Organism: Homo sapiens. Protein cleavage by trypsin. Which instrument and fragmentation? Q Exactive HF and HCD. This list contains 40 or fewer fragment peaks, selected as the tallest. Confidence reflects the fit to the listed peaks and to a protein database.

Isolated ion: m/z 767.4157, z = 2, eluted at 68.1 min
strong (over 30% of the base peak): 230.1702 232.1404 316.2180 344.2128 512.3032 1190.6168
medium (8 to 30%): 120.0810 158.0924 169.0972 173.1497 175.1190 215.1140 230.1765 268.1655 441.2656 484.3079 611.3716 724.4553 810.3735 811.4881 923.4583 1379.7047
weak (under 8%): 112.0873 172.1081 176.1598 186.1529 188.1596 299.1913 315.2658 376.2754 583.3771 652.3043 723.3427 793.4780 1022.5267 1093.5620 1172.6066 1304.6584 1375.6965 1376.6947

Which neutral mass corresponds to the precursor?
1532.817 Da, i.e. (m/z − 1.00728) × 2.

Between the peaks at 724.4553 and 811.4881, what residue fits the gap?
The observed gap, 87.0328, agrees with the residue mass of serine (S), 87.0320.

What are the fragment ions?
  232.1404 y(2)+
  230.1702 cleaved tag
  344.2128 b(1)+
  1190.6168 y(12)+
  316.2180 a(1)+
  512.3032 b(3)+
  611.3716 b(4)+
  268.1655 int PAV
  169.0972 int PA
  923.4583 y(9)+
  158.0924 y(1)-NH3+
  810.3735 y(8)+
  120.0810 imm(F)
  175.1190 y(1)+
  724.4553 b(5)+
  215.1140 y(2)-NH3+
  441.2656 b(2)+
  484.3079 a(3)+
  811.4881 b(6)+
  1022.5267 y(10)+
  583.3771 a(4)+
  723.3427 y(7)+
  652.3043 y(6)+
  1093.5620 y(11)+
  793.4780 b(6)-H2O+
  1172.6066 y(12)-H2O+
  112.0873 imm(R-NH3)

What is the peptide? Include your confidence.
[+229.1629]-NPAVLSAASFDGR
Conf.: secure, 99%
Also possible: none close

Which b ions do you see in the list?
b1, b2, b3, b4, b5 and b6.

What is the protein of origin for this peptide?
Protein transport protein Sec31A (SEC31A, O94979), residues 315 to 327.